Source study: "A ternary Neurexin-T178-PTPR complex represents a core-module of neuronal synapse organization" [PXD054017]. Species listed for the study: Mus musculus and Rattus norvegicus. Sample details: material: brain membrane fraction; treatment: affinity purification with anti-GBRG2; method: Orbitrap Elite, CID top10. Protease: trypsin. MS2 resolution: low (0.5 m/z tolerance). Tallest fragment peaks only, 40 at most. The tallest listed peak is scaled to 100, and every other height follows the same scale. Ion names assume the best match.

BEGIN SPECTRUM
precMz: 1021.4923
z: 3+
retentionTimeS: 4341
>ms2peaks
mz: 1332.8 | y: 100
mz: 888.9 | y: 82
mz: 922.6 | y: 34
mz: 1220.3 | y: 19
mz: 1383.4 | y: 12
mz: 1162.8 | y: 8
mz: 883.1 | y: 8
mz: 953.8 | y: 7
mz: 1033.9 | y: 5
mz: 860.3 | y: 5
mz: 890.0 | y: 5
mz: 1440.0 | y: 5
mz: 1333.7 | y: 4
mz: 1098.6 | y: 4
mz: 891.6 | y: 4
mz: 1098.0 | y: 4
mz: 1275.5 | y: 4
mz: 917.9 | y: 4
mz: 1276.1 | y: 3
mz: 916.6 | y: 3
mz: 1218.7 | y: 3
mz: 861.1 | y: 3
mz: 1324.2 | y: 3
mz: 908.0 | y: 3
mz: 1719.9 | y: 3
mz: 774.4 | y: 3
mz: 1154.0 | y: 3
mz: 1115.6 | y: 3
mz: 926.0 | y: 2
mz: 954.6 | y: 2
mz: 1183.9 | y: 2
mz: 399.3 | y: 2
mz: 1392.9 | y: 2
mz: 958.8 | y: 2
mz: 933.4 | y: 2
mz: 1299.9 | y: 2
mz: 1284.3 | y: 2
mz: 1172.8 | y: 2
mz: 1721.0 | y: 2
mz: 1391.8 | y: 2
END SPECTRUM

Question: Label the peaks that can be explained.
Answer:
y7	891.6
y10	1218.7
y13^2	774.4
y15	1719.9
y16^2	917.9
y17^2	953.8
y18^2	1033.9
y19^2	1098.0
y20^2	1162.8
y21^2	1220.3
y22^2	1284.3
y23^2	1332.8
y23^3	888.9
y24^2	1383.4
y24^3	922.6
y25^2	1440.0
b4	399.3
y15 13C	1721.0

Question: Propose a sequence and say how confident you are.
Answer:
  ALLTPQDEEC(cam)ADGDTEVDVIAEQLKFR, 0.99

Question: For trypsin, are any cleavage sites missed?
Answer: Yes, 1; the enzyme did not cut after K25.

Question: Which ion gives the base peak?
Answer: The ion y23^2 accounts for m/z 1332.8: the last 23 residues (PQDEECADGDTEVDVIAEQLKFR), charge 2+.

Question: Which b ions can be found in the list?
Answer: b4.